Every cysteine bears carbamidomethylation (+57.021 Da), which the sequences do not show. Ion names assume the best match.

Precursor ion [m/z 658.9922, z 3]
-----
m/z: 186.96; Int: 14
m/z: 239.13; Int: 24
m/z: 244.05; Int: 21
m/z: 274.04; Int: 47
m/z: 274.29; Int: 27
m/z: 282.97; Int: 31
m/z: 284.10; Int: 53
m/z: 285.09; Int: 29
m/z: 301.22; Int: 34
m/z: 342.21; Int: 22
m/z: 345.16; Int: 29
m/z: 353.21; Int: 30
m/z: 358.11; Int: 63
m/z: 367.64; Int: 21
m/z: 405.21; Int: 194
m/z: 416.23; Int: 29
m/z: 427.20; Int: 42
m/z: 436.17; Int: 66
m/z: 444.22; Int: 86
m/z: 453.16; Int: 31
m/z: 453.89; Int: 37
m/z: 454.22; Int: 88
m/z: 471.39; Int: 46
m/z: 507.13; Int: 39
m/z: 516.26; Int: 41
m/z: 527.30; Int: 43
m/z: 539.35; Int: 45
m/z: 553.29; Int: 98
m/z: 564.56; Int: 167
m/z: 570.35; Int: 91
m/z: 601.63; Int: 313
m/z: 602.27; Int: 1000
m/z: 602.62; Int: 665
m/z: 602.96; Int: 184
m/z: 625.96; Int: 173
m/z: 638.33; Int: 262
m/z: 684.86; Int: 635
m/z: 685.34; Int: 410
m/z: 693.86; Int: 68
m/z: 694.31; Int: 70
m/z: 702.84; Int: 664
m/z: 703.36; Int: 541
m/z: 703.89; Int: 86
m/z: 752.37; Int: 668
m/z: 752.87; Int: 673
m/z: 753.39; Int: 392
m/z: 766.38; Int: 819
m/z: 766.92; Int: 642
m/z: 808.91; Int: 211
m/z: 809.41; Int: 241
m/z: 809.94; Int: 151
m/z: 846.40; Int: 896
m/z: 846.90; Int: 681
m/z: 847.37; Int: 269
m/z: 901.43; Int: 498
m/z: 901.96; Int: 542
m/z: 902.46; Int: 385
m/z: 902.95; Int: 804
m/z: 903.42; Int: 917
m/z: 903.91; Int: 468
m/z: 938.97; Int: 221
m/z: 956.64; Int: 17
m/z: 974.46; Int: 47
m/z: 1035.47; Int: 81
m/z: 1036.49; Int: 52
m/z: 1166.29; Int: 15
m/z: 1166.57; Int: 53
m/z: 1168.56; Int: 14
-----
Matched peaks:
809.41 y7
405.21 y7++
684.86 y12++
846.40 y14++
564.56 y14+++
903.42 y15++
602.27 y15+++
625.96 y16+++
284.10 b3
1166.57 b10
901.43 b16++
694.31 y6-H2O
1035.47 y9-NH3
453.16 b8-H2O++
416.23 a4
444.22 y3 or b4
766.38 y13++ or b14++
1036.49 y9-NH3 13C
Peptide call: VALCYGQMNEPPGNRLR (90%); alternatively TAANLVEAFHGESMANRR at M+1 (5%)
More than one peptide fits the precursor and some of the fragments.
Modifications: only the fixed ones
Formula: C83H135N27O25S2
Theoretical neutral mass: 1973.9564 Da
Mass error: -0.8 ppm
Explained intensity: 37%
Bond coverage: 6 of 16
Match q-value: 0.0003
From protein: ATP synthase subunit beta (atpD, A0A1E7YWP9)
Organism: Acidithiobacillus caldus
Precursor neutral mass: 1973.955 Da
Order not shown by the fragments: C4-Y5, G6-E10, P11-L16

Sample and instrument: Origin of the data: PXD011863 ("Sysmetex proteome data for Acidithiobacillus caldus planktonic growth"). Taxon: Acidithiobacillus caldus. Protease for the digest: trypsin. Instrument of acquisition: LTQ Orbitrap Elite. Low-resolution MS/MS; allow 0.5 m/z on fragment masses.